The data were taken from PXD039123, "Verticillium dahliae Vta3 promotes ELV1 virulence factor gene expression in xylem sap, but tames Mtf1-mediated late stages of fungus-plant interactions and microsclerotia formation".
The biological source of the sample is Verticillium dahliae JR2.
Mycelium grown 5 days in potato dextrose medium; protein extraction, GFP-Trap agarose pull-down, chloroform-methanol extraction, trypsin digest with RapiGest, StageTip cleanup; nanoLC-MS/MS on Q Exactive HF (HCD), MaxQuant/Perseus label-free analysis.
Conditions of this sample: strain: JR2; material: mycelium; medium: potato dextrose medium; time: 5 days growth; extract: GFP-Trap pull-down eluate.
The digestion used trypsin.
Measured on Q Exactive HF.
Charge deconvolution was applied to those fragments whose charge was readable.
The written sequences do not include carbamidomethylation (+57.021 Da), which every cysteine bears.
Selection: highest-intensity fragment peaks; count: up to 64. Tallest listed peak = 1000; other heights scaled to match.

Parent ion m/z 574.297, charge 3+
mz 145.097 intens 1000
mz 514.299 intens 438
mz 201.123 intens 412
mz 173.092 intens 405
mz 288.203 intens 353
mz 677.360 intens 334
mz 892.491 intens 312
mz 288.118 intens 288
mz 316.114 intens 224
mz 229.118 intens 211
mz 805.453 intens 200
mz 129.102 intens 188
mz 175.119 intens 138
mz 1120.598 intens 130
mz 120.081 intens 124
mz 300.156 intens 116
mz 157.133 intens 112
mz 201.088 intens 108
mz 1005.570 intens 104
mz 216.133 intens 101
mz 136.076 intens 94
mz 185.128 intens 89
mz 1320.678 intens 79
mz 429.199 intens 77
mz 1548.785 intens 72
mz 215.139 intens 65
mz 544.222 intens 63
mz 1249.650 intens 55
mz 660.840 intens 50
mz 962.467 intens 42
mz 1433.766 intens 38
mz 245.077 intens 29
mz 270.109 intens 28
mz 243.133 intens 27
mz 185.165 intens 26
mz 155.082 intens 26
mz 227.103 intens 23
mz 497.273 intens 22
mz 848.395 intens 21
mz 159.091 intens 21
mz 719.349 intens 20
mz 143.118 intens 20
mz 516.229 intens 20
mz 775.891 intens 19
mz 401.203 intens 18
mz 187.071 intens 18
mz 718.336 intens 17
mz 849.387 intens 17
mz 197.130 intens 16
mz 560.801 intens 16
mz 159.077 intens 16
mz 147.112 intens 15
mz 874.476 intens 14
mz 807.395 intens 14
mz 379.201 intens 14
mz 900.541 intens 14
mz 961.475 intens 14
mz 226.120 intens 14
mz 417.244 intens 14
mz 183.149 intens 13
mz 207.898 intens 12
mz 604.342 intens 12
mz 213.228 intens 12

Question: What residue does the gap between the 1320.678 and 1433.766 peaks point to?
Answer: Observed 113.088, residue mass 113.084, matched to leucine or isoleucine (L/I).

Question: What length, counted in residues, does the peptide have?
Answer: The peptide is 15 residues long.

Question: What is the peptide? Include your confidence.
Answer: TADIAEDLSKYPELR
How sure: 99%

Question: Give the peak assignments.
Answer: 145.097 a2, 514.299 y4, 201.123 internal LS, 173.092 b2, 288.203 y2, 677.360 y5, 892.491 y7, 288.118 b3, 316.114 internal AED, 229.118 internal DI, 805.453 y6, 175.119 y1, 1120.598 y9, 300.156 internal ADI, 157.133 internal IA-28, 201.088 internal AE, 1005.570 y8, 216.133 internal SK, 136.076 immonium Y, 185.128 internal IA, 1320.678 y11, 429.199 internal DIAE, 1548.785 y13, 215.139 internal EL-28, 1249.650 y10, 660.840 y11^2, 1433.766 y12, 245.077 internal ED, 270.109 b3-18, 243.133 internal EL, 155.082 b2-18, 227.103 internal PE, 497.273 y4-17, 401.203 b4, 187.071 internal AD, 560.801 y9^2, 159.077 internal AD-28, 874.476 y7-18, 417.244 y3

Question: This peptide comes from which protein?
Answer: BSD domain-containing protein (BJF96_g2911, A0A2J8DRT7), residues 257 to 271.

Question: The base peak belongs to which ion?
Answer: The identity of the m/z 145.097 peak is a2: the first 2 residues (TA), charge 1+, minus CO.

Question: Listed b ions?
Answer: b2, b3 and b4.